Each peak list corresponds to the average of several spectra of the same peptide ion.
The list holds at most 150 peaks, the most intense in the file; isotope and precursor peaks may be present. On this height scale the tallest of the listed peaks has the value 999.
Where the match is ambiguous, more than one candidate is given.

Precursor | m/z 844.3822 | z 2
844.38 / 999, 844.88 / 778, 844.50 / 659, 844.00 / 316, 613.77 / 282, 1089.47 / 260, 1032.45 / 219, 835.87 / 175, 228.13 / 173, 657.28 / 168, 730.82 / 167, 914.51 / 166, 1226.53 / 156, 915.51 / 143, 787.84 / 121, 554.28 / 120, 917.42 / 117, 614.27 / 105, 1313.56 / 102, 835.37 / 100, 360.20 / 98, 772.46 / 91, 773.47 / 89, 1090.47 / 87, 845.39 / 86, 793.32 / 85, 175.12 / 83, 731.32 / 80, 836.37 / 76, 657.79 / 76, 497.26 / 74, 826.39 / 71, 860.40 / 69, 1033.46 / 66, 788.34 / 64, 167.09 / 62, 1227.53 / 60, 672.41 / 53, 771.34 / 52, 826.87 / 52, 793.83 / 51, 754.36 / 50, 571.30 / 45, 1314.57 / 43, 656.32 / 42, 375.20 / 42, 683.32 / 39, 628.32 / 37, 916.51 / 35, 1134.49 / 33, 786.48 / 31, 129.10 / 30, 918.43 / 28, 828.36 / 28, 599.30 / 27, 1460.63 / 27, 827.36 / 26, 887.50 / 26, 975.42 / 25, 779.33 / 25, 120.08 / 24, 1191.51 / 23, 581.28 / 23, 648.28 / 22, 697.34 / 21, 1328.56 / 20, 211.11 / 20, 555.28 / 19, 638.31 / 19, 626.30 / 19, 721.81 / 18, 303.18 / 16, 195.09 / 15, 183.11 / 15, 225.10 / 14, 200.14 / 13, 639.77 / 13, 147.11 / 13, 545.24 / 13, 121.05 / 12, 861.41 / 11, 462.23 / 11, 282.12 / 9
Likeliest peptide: LNFSHGDYAEH[+57.0215]GQR
Assignment confidence: 85%
Not ruled out: LNFSHGDYAE[+57.0215]HGQR, probability 10%
Mods: carbamidomethylation on H11
Monoisotopic mass: 1686.7499 Da
Protein match: Pyruvate kinase I (pykF, P0AD61)
Protein positions: 33-46
Taxon: Escherichia coli
Order not fixed by the main ion series: none
Fragment ions for the leading candidate: p++ at 844.38, p++ isotope at 844.88, y(10)++ at 613.77, y(9) at 1089.47, y(8) at 1032.45, p-NH3++ at 835.87, b(2) at 228.13, y(11)++ at 657.28, y(12)++ at 730.82, y(10) at 1226.53, y(13)++ at 787.84, y(4) at 554.28, y(7) at 917.42, y(10)++ isotope at 614.27, y(11) at 1313.56, p-H2O++ at 835.37, y(3) at 360.20, y(9) isotope at 1090.47, p++ 2nd isotope at 845.39, y(1) at 175.12, y(12)++ isotope at 731.32, p-NH3++ isotope at 836.37, y(11)++ isotope at 657.79, y(8) isotope at 1033.46, y(13)++ isotope at 788.34, int. HG-CO at 167.09, y(10) isotope at 1227.53, b(7) at 771.34, y(6) at 754.36, a(5) at 571.30, y(11) isotope at 1314.57, b(6) at 656.32, b(3) at 375.20, y(5) at 683.32, a(6) at 628.32, b(10) at 1134.49, y(7) isotope at 918.43, b(5) at 599.30, y(12) at 1460.63, y(13)-NH3++ at 779.33, imm F at 120.08, b(5)-H2O at 581.28, y(11)-H2O++ at 648.28, b(11) at 1328.56, b(2)-NH3 at 211.11, y(4) isotope at 555.28, b(6)-H2O at 638.31, y(12)-H2O++ at 721.81, y(2) at 303.18, int. HG at 195.09, int. SH at 225.10, a(2) at 200.14, y(9)++ at 545.24, b(4) at 462.23, int. SHG at 282.12

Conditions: The sample under study is from Escherichia coli. Note that fragmentation was by HCD.